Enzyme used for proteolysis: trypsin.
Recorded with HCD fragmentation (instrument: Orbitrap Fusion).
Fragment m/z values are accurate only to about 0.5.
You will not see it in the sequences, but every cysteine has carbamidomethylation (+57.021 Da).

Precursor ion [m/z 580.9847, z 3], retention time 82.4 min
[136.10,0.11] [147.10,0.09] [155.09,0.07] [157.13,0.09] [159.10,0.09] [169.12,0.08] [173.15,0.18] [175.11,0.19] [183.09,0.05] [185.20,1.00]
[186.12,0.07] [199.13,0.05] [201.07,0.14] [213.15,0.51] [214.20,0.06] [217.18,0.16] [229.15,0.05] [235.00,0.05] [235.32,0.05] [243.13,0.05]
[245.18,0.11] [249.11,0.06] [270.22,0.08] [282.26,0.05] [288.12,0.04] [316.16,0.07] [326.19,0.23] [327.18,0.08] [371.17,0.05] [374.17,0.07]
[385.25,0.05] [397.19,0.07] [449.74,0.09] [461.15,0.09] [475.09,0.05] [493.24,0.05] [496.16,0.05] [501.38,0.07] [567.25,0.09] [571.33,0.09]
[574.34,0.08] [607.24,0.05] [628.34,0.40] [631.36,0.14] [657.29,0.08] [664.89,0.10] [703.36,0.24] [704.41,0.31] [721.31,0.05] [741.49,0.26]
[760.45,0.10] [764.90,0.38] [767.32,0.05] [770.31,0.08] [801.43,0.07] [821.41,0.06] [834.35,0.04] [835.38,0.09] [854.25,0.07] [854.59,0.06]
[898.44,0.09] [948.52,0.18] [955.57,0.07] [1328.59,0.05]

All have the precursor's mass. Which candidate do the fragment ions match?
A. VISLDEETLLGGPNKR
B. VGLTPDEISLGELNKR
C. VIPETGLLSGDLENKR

It is A, VISLDEETLLGGPNKR.

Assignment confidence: 99%
Annotation: y1 175.11 | y5 571.33 | y6 628.34 | y7 741.49 | y7²⁺ 371.17 | y8 854.59 | y9 955.57 | y11²⁺ 607.24 | y12 1328.59 | y12²⁺ 664.89 | y13²⁺ 721.31 | y14²⁺ 764.90 | y15²⁺ 821.41 | b2 213.15 | b6 657.29 | y1-H2O 157.13 | b3-H2O 282.26 | a2 185.20 | a4 385.25